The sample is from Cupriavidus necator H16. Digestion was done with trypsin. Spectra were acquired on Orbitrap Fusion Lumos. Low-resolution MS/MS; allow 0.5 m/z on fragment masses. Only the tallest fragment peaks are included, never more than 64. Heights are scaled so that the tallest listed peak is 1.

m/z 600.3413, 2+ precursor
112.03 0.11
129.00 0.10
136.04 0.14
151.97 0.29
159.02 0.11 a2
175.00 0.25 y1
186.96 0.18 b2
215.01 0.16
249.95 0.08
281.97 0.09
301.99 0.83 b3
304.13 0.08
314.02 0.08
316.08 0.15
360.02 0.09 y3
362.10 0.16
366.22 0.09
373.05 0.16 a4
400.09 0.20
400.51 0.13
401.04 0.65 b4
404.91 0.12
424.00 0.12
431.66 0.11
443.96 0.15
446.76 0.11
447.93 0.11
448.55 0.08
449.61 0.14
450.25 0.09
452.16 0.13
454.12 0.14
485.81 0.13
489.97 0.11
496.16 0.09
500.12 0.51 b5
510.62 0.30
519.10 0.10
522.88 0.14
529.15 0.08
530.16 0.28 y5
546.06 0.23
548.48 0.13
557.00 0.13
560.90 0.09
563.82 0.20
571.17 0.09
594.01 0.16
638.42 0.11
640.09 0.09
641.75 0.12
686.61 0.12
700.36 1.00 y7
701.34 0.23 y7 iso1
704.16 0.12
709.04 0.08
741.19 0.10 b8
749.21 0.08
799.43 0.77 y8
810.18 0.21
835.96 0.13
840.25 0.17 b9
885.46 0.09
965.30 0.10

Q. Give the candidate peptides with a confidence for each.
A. DADVVVAAVGKR
Certainty: 99%